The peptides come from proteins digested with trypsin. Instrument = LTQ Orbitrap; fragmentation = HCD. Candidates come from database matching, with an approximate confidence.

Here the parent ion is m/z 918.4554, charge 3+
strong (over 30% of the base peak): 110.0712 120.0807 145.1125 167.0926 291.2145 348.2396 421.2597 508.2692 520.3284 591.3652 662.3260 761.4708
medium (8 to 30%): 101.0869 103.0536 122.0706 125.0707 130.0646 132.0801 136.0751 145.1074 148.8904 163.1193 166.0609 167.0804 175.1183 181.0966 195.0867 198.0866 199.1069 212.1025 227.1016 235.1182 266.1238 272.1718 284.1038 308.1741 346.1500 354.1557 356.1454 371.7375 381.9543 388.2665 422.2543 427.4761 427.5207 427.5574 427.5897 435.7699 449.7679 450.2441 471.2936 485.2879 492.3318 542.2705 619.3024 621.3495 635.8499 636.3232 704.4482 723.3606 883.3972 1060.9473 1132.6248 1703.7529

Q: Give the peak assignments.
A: 110.07 (immonium H), 120.08 (immonium F), 136.08 (immonium Y), 167.09 (GH-CO internal), 195.09 (GH internal), 199.11 (PE-CO internal), 227.10 (PE internal), 235.12 (HP internal), 266.12 (GHA internal), 291.21 (y(1)), 308.17 (b(1)), 348.24 (y(2)), 356.15 (PEE internal), 421.26 (b(2)), 449.77 (b(7)++), 485.29 (b(8)++), 492.33 (a(3)), 508.27 (y(3)), 520.33 (b(3)), 591.37 (b(4)), 619.30 (y(4)-NH3), 636.32 (y(4)), 704.45 (b(5)), 723.36 (y(5)), 761.47 (b(6)), 883.40 (y(6)), 1132.62 (b(9))

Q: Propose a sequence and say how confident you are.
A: (+144.10)-YLVALGHAYHPEEFVC(+57.02)SQC(+57.02)GK(+144.10) (confident)

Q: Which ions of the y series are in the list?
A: y1, y2, y3, y4, y5 and y6.

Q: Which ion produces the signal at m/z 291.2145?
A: At m/z 291.2145 the ion is y(1), which denotes the last residue (K), charge 1+.

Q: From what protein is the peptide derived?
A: PDZ and LIM domain protein 7 (PDLIM7, Q9NR12), residues 293 to 313.

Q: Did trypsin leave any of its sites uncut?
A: No site was missed.